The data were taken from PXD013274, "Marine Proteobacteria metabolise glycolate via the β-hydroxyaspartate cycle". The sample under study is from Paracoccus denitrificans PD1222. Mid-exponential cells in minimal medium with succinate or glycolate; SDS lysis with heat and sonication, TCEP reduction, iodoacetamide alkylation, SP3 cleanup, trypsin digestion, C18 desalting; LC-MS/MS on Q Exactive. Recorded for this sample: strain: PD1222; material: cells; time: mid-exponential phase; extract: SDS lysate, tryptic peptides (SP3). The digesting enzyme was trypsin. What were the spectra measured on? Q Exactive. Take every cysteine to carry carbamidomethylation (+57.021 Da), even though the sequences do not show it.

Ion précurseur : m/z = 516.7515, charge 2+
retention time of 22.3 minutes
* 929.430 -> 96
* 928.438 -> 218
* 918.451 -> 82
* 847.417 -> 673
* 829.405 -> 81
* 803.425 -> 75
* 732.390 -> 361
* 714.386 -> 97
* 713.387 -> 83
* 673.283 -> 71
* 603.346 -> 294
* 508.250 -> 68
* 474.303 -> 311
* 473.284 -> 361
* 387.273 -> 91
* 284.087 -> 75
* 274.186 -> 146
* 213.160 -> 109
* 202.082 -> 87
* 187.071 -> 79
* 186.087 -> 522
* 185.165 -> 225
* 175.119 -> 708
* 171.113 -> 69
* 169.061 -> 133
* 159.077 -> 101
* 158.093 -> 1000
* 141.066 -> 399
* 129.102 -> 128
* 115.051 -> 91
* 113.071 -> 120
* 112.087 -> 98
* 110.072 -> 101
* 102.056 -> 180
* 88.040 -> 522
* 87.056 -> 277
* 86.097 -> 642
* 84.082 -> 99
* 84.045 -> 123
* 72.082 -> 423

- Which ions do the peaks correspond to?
  175.119: y1 +R, 274.186: y2 +V, 387.273: y3 +L, 474.303: y4 +S, 603.346: y5 +E, 732.390: y6 +E, 847.417: y7 +D, 918.451: y8 +A, 186.087: b2 +NA, 829.405: y7-H2O, 169.061: b2-NH3, 284.087: b3-NH3, 87.056: a1, 158.093: a2, 159.077: int. AD-CO, 185.165: int. LV-CO, 187.071: int. AD, 213.160: int. LV, 72.082: imm. V, 84.045: imm. E-H2O, 86.097: imm. L/I, 88.040: imm. D, 102.056: imm. E, 112.087: imm. R-NH3

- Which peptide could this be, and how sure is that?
  1. NADEESLVR (prob. 99%)

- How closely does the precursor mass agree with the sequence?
  That is an error of +0.1 ppm, since the calculated m/z is 516.7515.